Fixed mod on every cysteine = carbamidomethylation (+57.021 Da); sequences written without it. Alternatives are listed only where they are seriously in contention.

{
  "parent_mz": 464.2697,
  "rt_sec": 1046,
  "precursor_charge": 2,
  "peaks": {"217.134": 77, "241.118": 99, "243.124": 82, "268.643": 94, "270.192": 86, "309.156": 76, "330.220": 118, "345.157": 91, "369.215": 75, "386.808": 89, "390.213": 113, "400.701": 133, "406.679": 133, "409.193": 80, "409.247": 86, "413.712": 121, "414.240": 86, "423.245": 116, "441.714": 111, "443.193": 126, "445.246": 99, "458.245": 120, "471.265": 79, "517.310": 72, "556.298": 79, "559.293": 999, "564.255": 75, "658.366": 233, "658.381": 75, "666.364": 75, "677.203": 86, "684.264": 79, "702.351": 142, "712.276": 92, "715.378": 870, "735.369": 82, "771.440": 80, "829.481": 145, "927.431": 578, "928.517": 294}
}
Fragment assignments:
| m/z | ion |
|---|---|
| 445.25 | y5 |
| 559.29 | y6 |
| 658.37 | y7 |
| 715.38 | y8 |
Assignment: VIGVNGAAAR
Match probability: 90%
Modified residues: none
Precursor error: -5.3 ppm
Intensity explained: 35%
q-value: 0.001
Protein: Aspartate 1-decarboxylase (panD, B8GYS2)
Residues: 68-77
Taxon: Caulobacter vibrioides
Observed mass: 926.525 Da
Residues the ladder does not order: V1-I2, G6-R10

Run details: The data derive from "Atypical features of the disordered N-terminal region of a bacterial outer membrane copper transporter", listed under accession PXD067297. Sample source (organism): Caulobacter vibrioides NA1000. Conditions of this sample: strain: NA1000; medium: PYE. Protein digestion was performed with trypsin. Recorded on timsTOF Pro.